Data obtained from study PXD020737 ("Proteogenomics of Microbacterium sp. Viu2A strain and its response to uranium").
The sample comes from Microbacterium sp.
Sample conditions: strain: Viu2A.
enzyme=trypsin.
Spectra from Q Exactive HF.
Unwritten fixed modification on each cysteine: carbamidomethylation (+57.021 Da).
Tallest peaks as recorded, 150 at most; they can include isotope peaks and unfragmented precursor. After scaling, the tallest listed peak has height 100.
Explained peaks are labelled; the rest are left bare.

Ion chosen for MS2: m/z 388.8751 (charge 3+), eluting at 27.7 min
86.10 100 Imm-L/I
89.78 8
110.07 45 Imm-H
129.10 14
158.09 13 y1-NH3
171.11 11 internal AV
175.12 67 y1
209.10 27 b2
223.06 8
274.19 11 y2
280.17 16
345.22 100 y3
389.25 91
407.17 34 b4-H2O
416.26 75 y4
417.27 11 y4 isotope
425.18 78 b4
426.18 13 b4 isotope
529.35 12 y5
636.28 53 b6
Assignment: HAESPNLAAVR
Match confidence: 0.99
Competing matches: none close
Modified residues: none | Chemical formula: C49H81N17O16 | Precursor error: -1.1 ppm | Share of listed intensity explained: 83% | Bonds covered: 7 of 10 | Order taken from the database: H1-A2, E3-S4, P5-N6